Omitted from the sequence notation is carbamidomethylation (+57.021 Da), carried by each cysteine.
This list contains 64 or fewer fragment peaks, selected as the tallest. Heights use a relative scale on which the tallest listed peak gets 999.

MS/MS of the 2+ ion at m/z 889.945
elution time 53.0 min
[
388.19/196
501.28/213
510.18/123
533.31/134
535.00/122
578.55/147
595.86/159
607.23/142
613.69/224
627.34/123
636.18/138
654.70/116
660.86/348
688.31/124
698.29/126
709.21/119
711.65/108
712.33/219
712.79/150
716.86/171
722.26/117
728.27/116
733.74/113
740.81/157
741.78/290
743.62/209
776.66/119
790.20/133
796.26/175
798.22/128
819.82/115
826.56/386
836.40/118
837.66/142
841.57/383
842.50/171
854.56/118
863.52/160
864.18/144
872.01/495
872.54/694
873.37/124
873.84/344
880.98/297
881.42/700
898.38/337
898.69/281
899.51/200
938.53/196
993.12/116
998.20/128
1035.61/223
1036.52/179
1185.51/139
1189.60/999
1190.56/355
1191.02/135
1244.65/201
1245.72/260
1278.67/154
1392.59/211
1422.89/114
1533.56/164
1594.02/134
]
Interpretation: SVTSTNPGHGPGWIAAAR
Confidence in the match: 90%
Elemental formula: C77H119N25O24
Matched intensity: 28%
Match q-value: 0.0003
Protein match: PRP1 splicing factor N-terminal domain-containing protein (AB1Y20_001485, A0AB34K8T4)
Residues: 260-277
Species: Prymnesium parvum
Observed mass: 1777.875 Da
Order not fixed by the main ion series: S1-N6, P7-H9, P11-W13, A17-R18
Marked peaks: 388.19 [y(4)] | 501.28 [y(5)] | 841.57 [y(8)] | 898.38 [y(9)] | 1189.60 [y(12)] | 938.53 [b(10)] | 1278.67 [b(13)] | 1533.56 [b(16)] | 863.52 [b(9)-H2O] | 1035.61 [y(10) or b(11)] | 880.98 [parent-H2O++] | 842.50 [y(8) 13C] | 1190.56 [y(12) 13C]

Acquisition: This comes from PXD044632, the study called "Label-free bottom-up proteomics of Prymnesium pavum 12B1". This sample is of Prymnesium parvum origin. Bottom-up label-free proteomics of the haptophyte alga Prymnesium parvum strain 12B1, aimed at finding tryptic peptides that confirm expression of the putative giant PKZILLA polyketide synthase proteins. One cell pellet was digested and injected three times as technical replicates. The sample: strain: 12B1; material: lyophilized cell pellet; extract: tryptic peptides (urea/SDS lysate). The digesting enzyme was trypsin. Spectra were acquired by CID fragmentation; the instrument was Orbitrap Fusion. Fragment tolerance: 0.5 m/z.